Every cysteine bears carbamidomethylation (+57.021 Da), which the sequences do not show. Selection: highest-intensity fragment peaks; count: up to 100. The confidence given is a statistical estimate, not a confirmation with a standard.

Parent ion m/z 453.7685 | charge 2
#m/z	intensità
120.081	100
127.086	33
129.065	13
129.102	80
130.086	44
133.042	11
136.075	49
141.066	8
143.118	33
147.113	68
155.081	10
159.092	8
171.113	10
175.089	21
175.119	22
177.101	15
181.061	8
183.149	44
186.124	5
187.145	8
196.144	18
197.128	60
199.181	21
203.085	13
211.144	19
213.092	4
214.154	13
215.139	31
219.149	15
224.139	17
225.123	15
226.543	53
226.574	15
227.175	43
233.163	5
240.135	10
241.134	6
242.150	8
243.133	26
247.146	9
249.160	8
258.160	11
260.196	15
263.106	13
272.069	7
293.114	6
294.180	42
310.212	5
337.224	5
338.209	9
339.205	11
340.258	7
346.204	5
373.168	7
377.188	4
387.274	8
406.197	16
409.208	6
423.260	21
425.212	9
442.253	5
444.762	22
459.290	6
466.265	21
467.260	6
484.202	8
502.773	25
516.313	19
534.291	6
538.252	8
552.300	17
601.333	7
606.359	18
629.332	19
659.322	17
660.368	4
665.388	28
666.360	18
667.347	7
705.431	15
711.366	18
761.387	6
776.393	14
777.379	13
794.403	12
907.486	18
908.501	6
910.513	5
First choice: QLLEYIK - very strong
Modifications: none | Formula: C43H71N9O12 | Monoisotopic mass: 905.5222 Da | Intensity explained: 30% | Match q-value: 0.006 | Protein: ATP-binding protein (Ferpe_1580, H9UDQ1) | Position in protein: 455-461 | Organism: Fervidobacterium pennivorans | Neutral mass: 905.522 Da
Identified fragments: 129.10 y1-H2O+, 147.11 y1+, 136.08 imm. Y, 130.09 y1-NH3+, 665.39 y5+, 444.76 precursor-H2O++, 466.27 b4-H2O+, 423.26 y3+, 629.33 b5-H2O+, 224.14 b2-H2O+, 552.30 y4+, 406.20 internal-LEY, 260.20 y2+, 225.12 b2-NH3+, 214.15 a2+, 338.21 b3-NH3+, 242.15 b2+, 534.29 y4-H2O+, 337.22 b3-H2O+

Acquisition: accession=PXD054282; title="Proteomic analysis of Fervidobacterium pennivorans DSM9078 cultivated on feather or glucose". The sample material stems from Fervidobacterium pennivorans DSM 9078. Sample details: strain: DSM 9078; genome: CP003260. Digestion protease: trypsin. Recorded on Orbitrap Exploris 480.